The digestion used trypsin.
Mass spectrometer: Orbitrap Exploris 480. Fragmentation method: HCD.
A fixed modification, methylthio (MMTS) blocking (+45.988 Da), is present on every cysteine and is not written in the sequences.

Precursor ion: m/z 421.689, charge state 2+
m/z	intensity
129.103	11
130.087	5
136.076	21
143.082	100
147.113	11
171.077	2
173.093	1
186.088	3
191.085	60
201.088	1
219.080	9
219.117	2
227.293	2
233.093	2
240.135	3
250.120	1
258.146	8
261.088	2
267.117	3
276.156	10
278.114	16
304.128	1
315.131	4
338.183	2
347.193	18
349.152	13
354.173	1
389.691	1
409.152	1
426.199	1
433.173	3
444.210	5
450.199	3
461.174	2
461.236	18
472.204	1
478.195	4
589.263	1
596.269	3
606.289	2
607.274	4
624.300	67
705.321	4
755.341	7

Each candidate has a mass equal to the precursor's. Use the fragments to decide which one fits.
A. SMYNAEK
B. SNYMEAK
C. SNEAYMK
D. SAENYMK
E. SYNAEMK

Best fit: A
Count of matched b and y ions: 7 for A, 3 for B, 2 for C, 2 for D and 2 for E.

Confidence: 0.99
Ions assigned:
ion	m/z
y1-18	129.10
y1-17	130.09
imm Y	136.08
y1	147.11
int. AE-28	173.09
int. NA	186.09
a2	191.09
int. AE	201.09
b2	219.08
int. YN-28	250.12
y2-18	258.15
y2	276.16
int. YN	278.11
int. NAE	315.13
y3	347.19
int. YNA	349.15
int. MYN	409.15
y4-17	444.21
y4	461.24
int. YNAE	478.20
y5-18	606.29
y5-17	607.27
y5	624.30
y6	755.34